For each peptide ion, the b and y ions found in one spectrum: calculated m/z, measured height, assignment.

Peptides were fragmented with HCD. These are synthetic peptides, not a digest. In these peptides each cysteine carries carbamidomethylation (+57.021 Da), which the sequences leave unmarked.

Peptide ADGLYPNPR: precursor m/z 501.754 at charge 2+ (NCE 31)
175.119;0.02 <y1>
187.071;0.11 <b2>
242.137;0.04 <y4²⁺>
244.093;0.28 <b3>
272.172;0.06 <y2>
323.669;0.04 <y5²⁺>
357.177;0.06 <b4>
386.215;0.03 <y3>
466.235;0.03 <y8²⁺>
483.267;1.00 <y4>
646.331;0.70 <y5>
759.415;0.05 <y6>
816.436;0.19 <y7>
931.463;0.03 <y8>

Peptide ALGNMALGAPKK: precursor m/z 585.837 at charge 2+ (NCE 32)
147.113;0.10 <y1>
185.128;0.45 <b2>
242.150;0.09 <b3>
275.208;0.05 <y2>
356.193;0.10 <b4>
372.261;0.65 <y3>
408.244;0.03 <y8²⁺>
443.298;0.10 <y4>
465.265;0.05 <y9²⁺>
487.233;0.10 <b5>
493.776;0.19 <y10²⁺>
500.319;0.47 <y5>
550.318;0.11 <y11²⁺>
558.270;0.04 <b6>
613.403;0.43 <y6>
671.354;0.01 <b7>
684.440;0.63 <y7>
799.413;0.03 <b9>
815.481;0.28 <y8>
929.524;0.15 <y9>
986.545;1.00 <y10>
1099.629;0.02 <y11>

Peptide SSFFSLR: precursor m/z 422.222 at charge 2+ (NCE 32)
175.071;0.18 <b2>
175.119;0.20 <y1>
288.203;0.05 <y2>
322.140;0.01 <b3>
335.190;0.02 <y5²⁺>
375.235;0.53 <y3>
522.303;1.00 <y4>
669.372;0.64 <y5>
756.404;0.08 <y6>